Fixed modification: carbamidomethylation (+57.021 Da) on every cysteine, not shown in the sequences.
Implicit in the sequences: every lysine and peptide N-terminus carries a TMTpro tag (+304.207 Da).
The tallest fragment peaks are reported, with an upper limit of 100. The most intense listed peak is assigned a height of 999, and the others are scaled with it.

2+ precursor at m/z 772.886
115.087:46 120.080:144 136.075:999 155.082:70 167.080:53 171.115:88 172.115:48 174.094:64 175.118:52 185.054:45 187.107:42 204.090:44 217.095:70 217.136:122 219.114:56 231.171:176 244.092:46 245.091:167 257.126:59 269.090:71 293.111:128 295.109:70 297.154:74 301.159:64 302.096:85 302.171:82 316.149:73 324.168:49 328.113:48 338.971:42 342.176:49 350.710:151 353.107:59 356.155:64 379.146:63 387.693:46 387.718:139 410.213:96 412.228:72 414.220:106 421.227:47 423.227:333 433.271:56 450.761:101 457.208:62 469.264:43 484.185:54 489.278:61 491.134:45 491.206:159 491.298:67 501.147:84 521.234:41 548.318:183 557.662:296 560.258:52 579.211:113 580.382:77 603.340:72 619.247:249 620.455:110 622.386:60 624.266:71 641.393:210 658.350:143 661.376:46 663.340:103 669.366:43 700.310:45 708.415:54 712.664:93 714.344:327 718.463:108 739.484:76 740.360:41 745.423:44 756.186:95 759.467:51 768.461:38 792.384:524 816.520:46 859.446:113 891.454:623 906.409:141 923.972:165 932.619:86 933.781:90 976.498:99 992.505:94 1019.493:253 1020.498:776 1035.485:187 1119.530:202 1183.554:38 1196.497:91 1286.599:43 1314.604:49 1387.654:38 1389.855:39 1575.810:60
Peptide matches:
1. WGDEVEYMLV, high, 99%
Formula: C65[13C]7H106N12[15N]2O21S; Intensity explained: 31%; Bonds covered: 8 of 9; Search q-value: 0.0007; Protein's organism: Homo sapiens; Specificity: one end was not made by the enzyme
What each peak is: imm Y = 136.075; y2 = 231.171; b1 = 491.298; b2 = 548.318; b3 = 663.340; b4 = 792.384; b5 = 891.454; a6 = 992.505; b6 = 1020.498; b7 = 1183.554; a8 = 1286.599; b8 = 1314.604

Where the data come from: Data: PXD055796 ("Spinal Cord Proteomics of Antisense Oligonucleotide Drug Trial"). Source species: Homo sapiens. Sample conditions: run type: fraction series; material: spinal cord tissue; extract: high-pH reversed-phase peptide fraction; fraction: 58. Enzyme used for proteolysis: trypsin. Acquisition details: instrument Orbitrap Astral, fragmentation HCD.